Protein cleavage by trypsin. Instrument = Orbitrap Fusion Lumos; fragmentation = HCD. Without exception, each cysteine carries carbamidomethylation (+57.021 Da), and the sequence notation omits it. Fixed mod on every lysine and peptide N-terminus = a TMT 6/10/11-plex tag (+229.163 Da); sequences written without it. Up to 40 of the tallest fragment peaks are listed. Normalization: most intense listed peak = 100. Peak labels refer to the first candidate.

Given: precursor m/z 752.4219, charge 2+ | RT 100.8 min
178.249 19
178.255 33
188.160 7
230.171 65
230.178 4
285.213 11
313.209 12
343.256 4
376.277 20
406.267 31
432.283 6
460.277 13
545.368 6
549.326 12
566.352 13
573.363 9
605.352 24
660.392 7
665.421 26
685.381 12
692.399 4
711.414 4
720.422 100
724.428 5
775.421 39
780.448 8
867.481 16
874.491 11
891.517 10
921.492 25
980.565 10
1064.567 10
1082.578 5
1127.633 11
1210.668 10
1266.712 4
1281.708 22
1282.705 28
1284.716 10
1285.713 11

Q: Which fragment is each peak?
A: cleaved tag (230.17) | y1 (376.28) | b2-CH4SO (460.28) | y2-NH3 (549.33) | y2 (566.35) | b3-CH4SO (573.36) | b4-CH4SO (660.39) | y3 (665.42) | prec-CH4SO^2+ (720.42) | b5-CH4SO (775.42) | y4 (780.45) | y5 (867.48) | b6-CH4SO (874.49) | y6 (980.57) | b7-CH4SO (1064.57) | y7 (1127.63)

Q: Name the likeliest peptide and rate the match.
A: M(ox)FLSDVW(kyn)K, 0.90

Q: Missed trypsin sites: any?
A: Zero.

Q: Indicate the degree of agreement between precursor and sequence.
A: The calculated m/z equals 752.4177; accordingly, the error equals +5.6 ppm.

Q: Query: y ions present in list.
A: y1, y2, y3, y4, y5, y6 and y7.